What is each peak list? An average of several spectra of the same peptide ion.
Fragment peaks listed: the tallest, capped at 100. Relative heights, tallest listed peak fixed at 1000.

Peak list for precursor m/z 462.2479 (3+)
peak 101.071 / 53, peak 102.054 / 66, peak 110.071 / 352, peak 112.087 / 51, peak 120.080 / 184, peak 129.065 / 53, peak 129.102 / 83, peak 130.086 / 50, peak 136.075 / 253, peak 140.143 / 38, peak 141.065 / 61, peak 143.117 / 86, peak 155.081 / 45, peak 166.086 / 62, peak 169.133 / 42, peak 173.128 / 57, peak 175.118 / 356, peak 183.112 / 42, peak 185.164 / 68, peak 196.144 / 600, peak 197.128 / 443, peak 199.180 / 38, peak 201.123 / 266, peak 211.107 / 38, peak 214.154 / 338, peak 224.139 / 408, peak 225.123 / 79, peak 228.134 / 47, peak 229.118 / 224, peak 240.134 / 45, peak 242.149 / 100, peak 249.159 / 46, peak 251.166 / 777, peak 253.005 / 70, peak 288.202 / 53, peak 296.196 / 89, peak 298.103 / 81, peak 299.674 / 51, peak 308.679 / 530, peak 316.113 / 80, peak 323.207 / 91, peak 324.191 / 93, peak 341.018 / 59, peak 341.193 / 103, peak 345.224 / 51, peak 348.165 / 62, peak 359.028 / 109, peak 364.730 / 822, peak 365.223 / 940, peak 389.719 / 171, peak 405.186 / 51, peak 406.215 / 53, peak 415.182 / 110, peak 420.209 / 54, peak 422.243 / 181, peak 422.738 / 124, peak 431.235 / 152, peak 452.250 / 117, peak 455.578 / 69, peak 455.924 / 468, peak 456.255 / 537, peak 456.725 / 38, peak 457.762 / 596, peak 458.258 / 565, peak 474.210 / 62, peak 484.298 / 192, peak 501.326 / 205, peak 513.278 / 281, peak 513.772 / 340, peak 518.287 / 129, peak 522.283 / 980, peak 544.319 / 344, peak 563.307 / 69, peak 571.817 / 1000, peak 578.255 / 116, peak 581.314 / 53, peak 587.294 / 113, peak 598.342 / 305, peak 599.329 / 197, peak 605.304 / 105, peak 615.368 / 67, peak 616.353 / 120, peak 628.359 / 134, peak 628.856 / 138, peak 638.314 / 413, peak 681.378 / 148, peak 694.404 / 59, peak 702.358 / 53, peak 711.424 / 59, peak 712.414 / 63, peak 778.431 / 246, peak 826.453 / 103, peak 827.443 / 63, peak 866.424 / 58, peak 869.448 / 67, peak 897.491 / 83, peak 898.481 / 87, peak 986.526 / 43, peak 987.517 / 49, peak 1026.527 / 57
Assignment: QNVEADINGLRR 0.99
Modified residues: none
Chemical formula: C56H97N21O20
Explained intensity: 42%
Taxon: Homo sapiens
Order not fixed by the main ion series: Q1-N2, G9-R11
Matched peaks:
y10++: 571.817
y9++: 522.283
y6++: 364.730
y4++: 251.166
y8++: 457.762
y8++ M+1: 458.258
y1: 175.118
y9-NH3++: 513.772
y5-NH3: 598.342
y9-H2O++: 513.278
y4: 501.326
y4-NH3: 484.298
y7++: 422.243
y7++ M+1: 422.738
internal-VEAD: 415.182
y7-NH3: 826.453
y8-NH3 M+1: 898.481
y8-NH3: 897.491
internal-EAD-H2O: 298.103
internal-EAD: 316.113
y10-NH3++: 563.307
y5: 615.368
immonium E: 102.054
y7-NH3 M+1: 827.443
y6-NH3: 711.424
y9-NH3: 1026.527
a1: 101.071
immonium R-NH3: 112.087
y5-NH3++: 299.674

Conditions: Sample source (organism): Homo sapiens. Ion dissociation was performed by HCD.